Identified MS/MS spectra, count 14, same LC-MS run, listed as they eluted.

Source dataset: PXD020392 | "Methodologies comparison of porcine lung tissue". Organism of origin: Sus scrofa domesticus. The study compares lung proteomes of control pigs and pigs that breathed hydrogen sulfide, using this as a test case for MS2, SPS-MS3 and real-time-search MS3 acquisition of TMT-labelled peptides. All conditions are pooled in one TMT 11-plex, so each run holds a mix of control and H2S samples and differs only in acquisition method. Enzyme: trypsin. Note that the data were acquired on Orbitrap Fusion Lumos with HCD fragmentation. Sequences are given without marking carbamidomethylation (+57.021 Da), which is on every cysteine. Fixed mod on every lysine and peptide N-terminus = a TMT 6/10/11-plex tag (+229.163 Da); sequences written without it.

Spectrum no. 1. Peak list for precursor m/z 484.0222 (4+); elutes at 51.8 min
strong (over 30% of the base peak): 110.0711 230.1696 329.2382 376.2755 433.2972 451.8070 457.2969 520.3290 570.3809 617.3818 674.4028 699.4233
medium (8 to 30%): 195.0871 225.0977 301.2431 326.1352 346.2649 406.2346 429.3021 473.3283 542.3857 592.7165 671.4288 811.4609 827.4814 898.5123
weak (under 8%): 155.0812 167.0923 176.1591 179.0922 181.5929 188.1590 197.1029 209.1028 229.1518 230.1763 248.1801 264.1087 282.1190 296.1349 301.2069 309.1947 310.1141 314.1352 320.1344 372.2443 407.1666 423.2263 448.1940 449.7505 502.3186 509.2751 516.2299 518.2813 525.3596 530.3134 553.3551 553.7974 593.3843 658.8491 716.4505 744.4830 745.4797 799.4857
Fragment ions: y1 at 376.2755, y2 at 433.2972, y3 at 520.3290, y4 at 617.3818, y4++ at 309.1947, y5 at 674.4028, y6 at 811.4609, y6++ at 406.2346, y7++ at 449.7505, y8++ at 518.2813, y9++ at 553.7974, b1 at 329.2382, b2 at 457.2969, b3 at 570.3809, b4 at 699.4233, b5 at 827.4814, b6 at 898.5123, b10++ at 658.8491, y3-H2O at 502.3186, y8-H2O++ at 509.2751, b3-NH3 at 553.3551, a1 at 301.2431, a2 at 429.3021, a3 at 542.3857, a4 at 671.4288, a5 at 799.4857, internal GP at 155.0812, internal HG-CO at 167.0923, internal HG at 195.0871, internal HS-CO at 197.1029, internal AH at 209.1028, internal HS at 225.0977, internal SHG-H2O at 264.1087, internal SHG at 282.1190, internal AHS at 296.1349, imm. H at 110.0711, whole tag at 230.1696
Candidate: VQLEQAHSHGPSGK 99%

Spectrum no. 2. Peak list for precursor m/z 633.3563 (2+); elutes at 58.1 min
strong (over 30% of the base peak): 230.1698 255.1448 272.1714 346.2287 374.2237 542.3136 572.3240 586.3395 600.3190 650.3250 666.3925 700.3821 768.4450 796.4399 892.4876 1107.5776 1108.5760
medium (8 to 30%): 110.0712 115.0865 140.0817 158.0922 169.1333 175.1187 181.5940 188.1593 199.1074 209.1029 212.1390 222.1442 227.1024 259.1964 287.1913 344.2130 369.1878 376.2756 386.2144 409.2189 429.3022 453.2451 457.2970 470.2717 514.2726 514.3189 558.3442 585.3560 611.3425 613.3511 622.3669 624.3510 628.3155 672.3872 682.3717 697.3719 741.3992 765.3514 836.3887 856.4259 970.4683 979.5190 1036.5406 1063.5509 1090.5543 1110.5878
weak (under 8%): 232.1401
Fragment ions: y1 at 175.1187, y2 at 272.1714, y4 at 470.2717, y6 at 666.3925, y8 at 892.4876, y9 at 979.5190, b1 at 287.1913, b2 at 374.2237, b4 at 600.3190, b5 at 697.3719, b6 at 796.4399, y1-NH3 at 158.0922, y2-NH3 at 255.1448, y4-NH3 at 453.2451, a1 at 259.1964, a2 at 346.2287, a4 at 572.3240, a6 at 768.4450, p-H2O++ at 624.3510, whole tag at 230.1698
Candidate: GSPEPVPTPR 99%
Apparently also in the isolation window: GSPAASTQNDLNQGGPR (3+), giving y4 at 386.2144, y5 at 514.2726, b4 at 542.3136, b5 at 613.3511, y6 at 628.3155, b6 at 700.3821, y7 at 741.3992, y8 at 856.4259, y9 at 970.4683

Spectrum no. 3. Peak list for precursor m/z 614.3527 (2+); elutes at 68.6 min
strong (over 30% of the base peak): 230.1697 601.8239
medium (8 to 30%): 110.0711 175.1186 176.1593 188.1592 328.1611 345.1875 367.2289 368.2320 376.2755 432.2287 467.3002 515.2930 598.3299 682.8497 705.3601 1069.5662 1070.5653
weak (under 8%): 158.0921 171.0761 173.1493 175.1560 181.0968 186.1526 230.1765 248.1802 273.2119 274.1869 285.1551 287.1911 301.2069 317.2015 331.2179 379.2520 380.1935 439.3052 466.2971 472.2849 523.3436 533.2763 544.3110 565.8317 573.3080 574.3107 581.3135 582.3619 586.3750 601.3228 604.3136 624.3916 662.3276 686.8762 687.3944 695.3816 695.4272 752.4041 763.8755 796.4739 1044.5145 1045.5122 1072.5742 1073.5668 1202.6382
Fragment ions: y1 at 376.2755, y2 at 523.3436, y3 at 624.3916, y4 at 695.4272, y5 at 796.4739, b1 at 317.2015, b2 at 432.2287, b3 at 533.2763, b4 at 604.3136, b5 at 705.3601, whole tag at 230.1697
Candidate: SDTATFK 90%

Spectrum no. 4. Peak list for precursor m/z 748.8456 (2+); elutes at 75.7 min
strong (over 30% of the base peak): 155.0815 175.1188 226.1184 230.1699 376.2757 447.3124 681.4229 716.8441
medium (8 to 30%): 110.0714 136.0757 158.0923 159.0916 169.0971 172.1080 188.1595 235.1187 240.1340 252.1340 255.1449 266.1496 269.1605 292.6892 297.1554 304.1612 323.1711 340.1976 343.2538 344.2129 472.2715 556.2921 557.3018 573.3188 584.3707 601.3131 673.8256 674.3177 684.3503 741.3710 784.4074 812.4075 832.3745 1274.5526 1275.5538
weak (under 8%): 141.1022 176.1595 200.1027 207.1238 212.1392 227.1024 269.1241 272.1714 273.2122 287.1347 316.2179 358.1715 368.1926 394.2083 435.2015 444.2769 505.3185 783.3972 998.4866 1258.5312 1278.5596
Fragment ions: y1 at 175.1188, y2 at 304.1612, y3 at 435.2015, b1 at 344.2129, b2 at 472.2715, b3 at 601.3131, y1-NH3 at 158.0923, y2-NH3 at 287.1347, y6-CH4SO at 832.3745, b4-CH4SO at 684.3503, b5-CH4SO at 812.4075, b6-CH4SO at 998.4866, a1 at 316.2179, a2 at 444.2769, a3 at 573.3188, p-CH4SO++ at 716.8441, imm. W at 159.0916, whole tag at 230.1699
Candidate: NQEM(+15.99)QWMER 98%

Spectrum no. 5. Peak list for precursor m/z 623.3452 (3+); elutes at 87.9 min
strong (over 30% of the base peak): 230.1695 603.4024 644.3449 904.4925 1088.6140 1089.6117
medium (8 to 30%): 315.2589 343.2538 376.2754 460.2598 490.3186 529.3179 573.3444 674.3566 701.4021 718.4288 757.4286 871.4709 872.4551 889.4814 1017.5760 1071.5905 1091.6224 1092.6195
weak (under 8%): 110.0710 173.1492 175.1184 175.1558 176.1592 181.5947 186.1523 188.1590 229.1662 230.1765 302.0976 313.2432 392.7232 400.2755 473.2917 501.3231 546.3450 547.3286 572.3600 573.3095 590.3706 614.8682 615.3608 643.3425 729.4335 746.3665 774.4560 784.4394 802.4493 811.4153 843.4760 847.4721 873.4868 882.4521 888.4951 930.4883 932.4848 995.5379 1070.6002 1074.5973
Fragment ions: y1 at 175.1184, y5 at 573.3095, y6 at 674.3566, y7 at 811.4153, y8 at 882.4521, y9 at 995.5379, b2 at 460.2598, b3 at 573.3444, b4 at 701.4021, b5 at 802.4493, b6 at 873.4868, b5-H2O at 784.4394, a5 at 774.4560, imm. H at 110.0710, whole tag at 230.1695
Candidate: TELQTALAHTQQAAR 90%
Apparently also in the isolation window: LGEDLNK (2+), giving y1 at 376.2754, b2 at 400.2755, y2 at 490.3186, b3 at 529.3179, y3 at 603.4024, b4 at 644.3449, y4 at 718.4288, b5 at 757.4286, y5 at 847.4721, b6 at 871.4709, y6 at 904.4925

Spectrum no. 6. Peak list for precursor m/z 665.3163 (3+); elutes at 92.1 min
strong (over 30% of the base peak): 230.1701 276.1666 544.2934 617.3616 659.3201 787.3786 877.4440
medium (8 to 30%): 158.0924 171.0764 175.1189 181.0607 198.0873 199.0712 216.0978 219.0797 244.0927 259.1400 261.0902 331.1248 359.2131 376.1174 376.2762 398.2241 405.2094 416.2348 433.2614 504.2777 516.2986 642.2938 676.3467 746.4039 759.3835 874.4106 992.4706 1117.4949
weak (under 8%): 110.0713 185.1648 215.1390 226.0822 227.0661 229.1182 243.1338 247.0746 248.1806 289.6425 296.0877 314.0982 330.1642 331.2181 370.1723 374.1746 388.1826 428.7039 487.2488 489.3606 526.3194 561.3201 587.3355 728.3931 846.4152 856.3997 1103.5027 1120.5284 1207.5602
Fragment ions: y1 at 175.1189, y2 at 276.1666, y3 at 405.2094, y4 at 504.2777, y5 at 617.3616, y6 at 746.4039, y7 at 877.4440, y8 at 992.4706, y9 at 1120.5284, y10 at 1207.5602, b1 at 359.2131, b2 at 416.2348, b3 at 544.2934, b4 at 659.3201, b5 at 787.3786, b6 at 874.4106, b8 at 1117.4949, y1-NH3 at 158.0924, y2-NH3 at 259.1400, y3-NH3 at 388.1826, y4-NH3 at 487.2488, y6-H2O at 728.3931, y9-NH3 at 1103.5027, b2-H2O at 398.2241, b4-NH3 at 642.2938, b6-H2O at 856.3997, a1 at 331.2181, a3 at 516.2986, a5 at 759.3835, a6 at 846.4152, internal QS-H2O at 198.0873, internal EL-CO at 215.1390, internal QS at 216.0978, internal DM-CO at 219.0797, internal VE at 229.1182, internal EL at 243.1338, internal QD at 244.0927, internal DM at 247.0746, internal ME at 261.0902, internal VET at 330.1642, internal DQS at 331.1248, internal MEL at 374.1746, internal DME at 376.1174, whole tag at 230.1701
Candidate: EGQDQSQDMELVETR 99%

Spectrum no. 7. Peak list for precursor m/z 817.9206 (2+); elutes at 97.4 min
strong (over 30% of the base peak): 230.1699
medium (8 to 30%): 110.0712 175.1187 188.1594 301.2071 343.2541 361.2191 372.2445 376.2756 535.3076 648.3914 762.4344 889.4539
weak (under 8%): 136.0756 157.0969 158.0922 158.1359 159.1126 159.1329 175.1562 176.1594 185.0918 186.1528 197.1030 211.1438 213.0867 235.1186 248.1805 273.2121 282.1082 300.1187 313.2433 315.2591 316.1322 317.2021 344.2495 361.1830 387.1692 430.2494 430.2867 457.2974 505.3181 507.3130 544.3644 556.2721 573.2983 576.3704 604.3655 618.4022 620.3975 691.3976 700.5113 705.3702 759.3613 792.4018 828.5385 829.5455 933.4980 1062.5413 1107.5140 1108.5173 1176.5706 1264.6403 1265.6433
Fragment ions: y1 at 175.1187, y3 at 361.2191, y5 at 573.2983, y7 at 759.3613, b1 at 343.2541, b2 at 457.2974, b3 at 604.3655, b4 at 691.3976, b7 at 933.4980, b8 at 1062.5413, y1-NH3 at 158.0922, y5-NH3 at 556.2721, a1 at 315.2591, a3 at 576.3704, whole tag at 230.1699
Candidate: LNFSGQGEPDSVR 99%
Apparently also in the isolation window: AAYLNM(+15.99)SEDPSHPSMALNTR (3+), giving b2 at 372.2445, b3 at 535.3076, b4 at 648.3914, y6 at 705.3702, b5 at 762.4344, y7 at 792.4018, y8 at 889.4539

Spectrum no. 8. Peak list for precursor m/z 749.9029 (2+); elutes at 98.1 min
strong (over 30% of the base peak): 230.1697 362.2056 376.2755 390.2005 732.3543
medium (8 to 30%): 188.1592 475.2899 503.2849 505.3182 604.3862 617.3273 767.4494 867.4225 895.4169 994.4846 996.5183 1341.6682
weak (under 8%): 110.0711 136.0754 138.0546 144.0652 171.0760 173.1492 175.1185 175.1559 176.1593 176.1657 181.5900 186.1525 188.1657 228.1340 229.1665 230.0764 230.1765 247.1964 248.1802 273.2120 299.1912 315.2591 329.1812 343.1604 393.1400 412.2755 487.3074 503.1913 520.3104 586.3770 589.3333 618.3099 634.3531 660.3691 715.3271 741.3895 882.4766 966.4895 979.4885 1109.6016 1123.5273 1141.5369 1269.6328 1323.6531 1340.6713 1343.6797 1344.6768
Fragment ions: y1 at 376.2755, y2 at 505.3182, y3 at 604.3862, y4 at 767.4494, y5 at 882.4766, y6 at 996.5183, y7 at 1109.6016, b1 at 390.2005, b2 at 503.2849, b3 at 617.3273, b4 at 732.3543, b5 at 895.4169, b6 at 994.4846, b7 at 1123.5273, y2-H2O at 487.3074, y3-H2O at 586.3770, y6-NH3 at 979.4885, b4-NH3 at 715.3271, a1 at 362.2056, a2 at 475.2899, a3 at 589.3333, a5 at 867.4225, a6 at 966.4895, p-NH3++ at 741.3895, internal IN at 228.1340, internal ND at 230.0764, internal IND at 343.1604, internal NDY at 393.1400, imm. Y at 136.0754, whole tag at 230.1697
Candidate: CINDYVEK 99%

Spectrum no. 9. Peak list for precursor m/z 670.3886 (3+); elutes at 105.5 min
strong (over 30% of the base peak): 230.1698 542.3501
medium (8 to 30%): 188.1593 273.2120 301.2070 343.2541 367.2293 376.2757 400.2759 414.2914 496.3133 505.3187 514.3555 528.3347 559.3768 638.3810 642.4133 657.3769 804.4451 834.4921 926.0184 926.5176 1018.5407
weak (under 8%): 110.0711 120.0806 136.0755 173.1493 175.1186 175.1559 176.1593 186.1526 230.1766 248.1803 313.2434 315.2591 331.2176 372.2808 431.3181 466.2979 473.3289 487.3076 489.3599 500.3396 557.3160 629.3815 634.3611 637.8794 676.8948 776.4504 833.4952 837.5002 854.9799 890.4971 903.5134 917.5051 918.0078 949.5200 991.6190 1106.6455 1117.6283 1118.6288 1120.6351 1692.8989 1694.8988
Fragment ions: y1 at 376.2757, y2 at 505.3187, y3 at 634.3611, y4 at 991.6190, y4++ at 496.3133, y5 at 1106.6455, y7++ at 676.8948, y10++ at 854.9799, b1 at 301.2070, b2 at 400.2759, b3 at 528.3347, b4 at 657.3769, b5 at 804.4451, b6 at 903.5134, b7 at 1018.5407, y2-H2O at 487.3076, a1 at 273.2120, a2 at 372.2808, a3 at 500.3396, a4 at 629.3815, a5 at 776.4504, imm. F at 120.0806, whole tag at 230.1698
Candidate: AVQEFVDKEEK 99%

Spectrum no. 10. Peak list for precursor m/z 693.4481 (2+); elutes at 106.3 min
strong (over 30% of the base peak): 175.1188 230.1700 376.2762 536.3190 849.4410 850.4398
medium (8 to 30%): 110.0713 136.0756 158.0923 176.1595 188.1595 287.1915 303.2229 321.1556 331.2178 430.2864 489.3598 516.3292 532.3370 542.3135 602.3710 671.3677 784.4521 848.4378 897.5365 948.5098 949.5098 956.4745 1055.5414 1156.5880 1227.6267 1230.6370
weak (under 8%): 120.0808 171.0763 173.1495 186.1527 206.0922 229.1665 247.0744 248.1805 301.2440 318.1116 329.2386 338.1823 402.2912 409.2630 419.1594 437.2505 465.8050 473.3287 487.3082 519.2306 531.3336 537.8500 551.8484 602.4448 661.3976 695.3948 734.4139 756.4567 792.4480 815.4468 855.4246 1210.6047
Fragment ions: y1 at 376.2762, y2 at 489.3598, y3 at 602.4448, b1 at 329.2386, b4 at 671.3677, b5 at 784.4521, b6 at 897.5365, a1 at 301.2440, a5 at 756.4567, whole tag at 230.1700
Candidate: VNNNLLIK 90%

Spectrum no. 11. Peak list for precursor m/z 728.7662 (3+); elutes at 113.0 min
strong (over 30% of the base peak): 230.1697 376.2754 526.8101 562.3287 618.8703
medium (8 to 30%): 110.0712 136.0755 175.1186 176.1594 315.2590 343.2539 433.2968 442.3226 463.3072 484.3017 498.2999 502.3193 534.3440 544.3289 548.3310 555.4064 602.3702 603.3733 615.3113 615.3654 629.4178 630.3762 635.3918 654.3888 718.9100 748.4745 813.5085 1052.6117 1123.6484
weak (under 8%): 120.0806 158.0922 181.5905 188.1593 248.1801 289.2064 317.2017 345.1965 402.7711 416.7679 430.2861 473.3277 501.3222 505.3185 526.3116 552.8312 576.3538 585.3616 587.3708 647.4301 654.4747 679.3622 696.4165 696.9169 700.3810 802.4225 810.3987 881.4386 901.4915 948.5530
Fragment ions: y1 at 376.2754, y2 at 463.3072, y3 at 534.3440, y4 at 635.3918, y5 at 748.4745, y7 at 948.5530, b4++ at 416.7679, b5++ at 498.2999, b6 at 1052.6117, b6++ at 526.8101, b7 at 1123.6484, b7++ at 562.3287, b8++ at 618.8703, b9++ at 654.3888, b10++ at 718.9100, imm. Y at 136.0755, whole tag at 230.1697
Candidate: KTGSYGALAEITASK 99%

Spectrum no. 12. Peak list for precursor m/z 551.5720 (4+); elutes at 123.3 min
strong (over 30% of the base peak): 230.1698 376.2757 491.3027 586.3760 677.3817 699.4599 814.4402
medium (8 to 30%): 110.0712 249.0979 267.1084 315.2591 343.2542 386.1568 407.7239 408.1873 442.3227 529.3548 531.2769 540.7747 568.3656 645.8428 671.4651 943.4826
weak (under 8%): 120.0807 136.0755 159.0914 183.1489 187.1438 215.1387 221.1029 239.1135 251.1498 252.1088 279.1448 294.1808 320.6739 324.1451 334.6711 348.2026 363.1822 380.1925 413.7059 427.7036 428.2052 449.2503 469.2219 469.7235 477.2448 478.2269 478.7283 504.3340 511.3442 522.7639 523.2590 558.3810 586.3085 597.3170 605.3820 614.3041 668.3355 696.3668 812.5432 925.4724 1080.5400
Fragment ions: y1 at 376.2757, y2 at 491.3027, y3 at 677.3817, y4 at 814.4402, y4++ at 407.7239, y5 at 943.4826, y6 at 1080.5400, y6++ at 540.7747, y7++ at 597.3170, y8++ at 645.8428, y9++ at 696.3668, b1 at 343.2542, b2 at 442.3227, b3 at 529.3548, b4 at 586.3760, b5 at 699.4599, b6 at 812.5432, y5-H2O at 925.4724, b3-H2O at 511.3442, b4-H2O at 568.3656, a1 at 315.2591, a4 at 558.3810, a5 at 671.4651, internal IT-CO at 187.1438, internal IT at 215.1387, internal HE-CO at 239.1135, internal HE-H2O at 249.0979, internal IH at 251.1498, internal HE at 267.1084, internal HW at 324.1451, internal PIH at 348.2026, internal IHE at 380.1925, internal TPIH at 449.2503, internal PIHE at 477.2448, internal PIHEH at 614.3041, imm. H at 110.0712, imm. W at 159.0914, whole tag at 230.1698
Candidate: IVSGIITPIHEHWDK 99%

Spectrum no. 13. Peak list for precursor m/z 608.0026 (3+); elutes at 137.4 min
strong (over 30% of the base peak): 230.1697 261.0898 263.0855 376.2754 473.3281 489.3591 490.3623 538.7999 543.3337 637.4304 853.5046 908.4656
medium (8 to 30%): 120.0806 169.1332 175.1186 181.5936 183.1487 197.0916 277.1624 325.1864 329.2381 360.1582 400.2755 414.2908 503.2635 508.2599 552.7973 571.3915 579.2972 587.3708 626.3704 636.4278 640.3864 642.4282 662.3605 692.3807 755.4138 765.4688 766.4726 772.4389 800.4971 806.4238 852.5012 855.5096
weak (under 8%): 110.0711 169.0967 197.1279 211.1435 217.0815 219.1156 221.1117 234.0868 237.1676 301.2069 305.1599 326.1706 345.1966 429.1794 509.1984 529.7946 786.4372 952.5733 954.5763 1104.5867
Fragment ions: y1 at 175.1186, y5 at 571.3915, y6 at 642.4282, y8 at 800.4971, b1 at 345.1966, b2 at 508.2599, b3 at 579.2972, b4 at 692.3807, b5 at 806.4238, whole tag at 230.1697
Candidate: DYALNTDSAAGLLIR 90%

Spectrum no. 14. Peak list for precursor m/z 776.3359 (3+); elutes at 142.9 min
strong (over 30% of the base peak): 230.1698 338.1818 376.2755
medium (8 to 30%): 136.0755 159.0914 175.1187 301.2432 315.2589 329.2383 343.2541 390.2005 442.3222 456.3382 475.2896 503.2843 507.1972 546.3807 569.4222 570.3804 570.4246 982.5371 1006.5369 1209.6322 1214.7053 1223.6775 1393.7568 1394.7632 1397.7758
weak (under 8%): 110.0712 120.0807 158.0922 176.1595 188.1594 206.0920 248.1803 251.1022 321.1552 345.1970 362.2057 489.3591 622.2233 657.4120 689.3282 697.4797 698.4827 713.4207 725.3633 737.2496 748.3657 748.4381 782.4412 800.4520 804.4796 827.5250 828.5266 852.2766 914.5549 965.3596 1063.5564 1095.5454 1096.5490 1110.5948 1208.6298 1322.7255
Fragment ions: y1 at 175.1187, y4 at 507.1972, y5 at 622.2233, y6 at 737.2496, y7 at 852.2766, y8 at 965.3596, b1 at 390.2005, b2 at 503.2843, b4 at 713.4207, b5 at 800.4520, y1-NH3 at 158.0922, b5-H2O at 782.4412, a1 at 362.2057, a2 at 475.2896, imm. W at 159.0914, whole tag at 230.1698
Candidate: CIPISWTCDLDDDCGDR 99%
Apparently also in the isolation window: VLQSFSDGLK (2+), giving y1 at 376.2755, b2 at 442.3222, y2 at 489.3591, y3 at 546.3807, b3 at 570.3804, b4 at 657.4120, y5 at 748.4381, b5 at 804.4796, y7 at 982.5371, b7 at 1006.5369, b8 at 1063.5564, y8 at 1110.5948, y9 at 1223.6775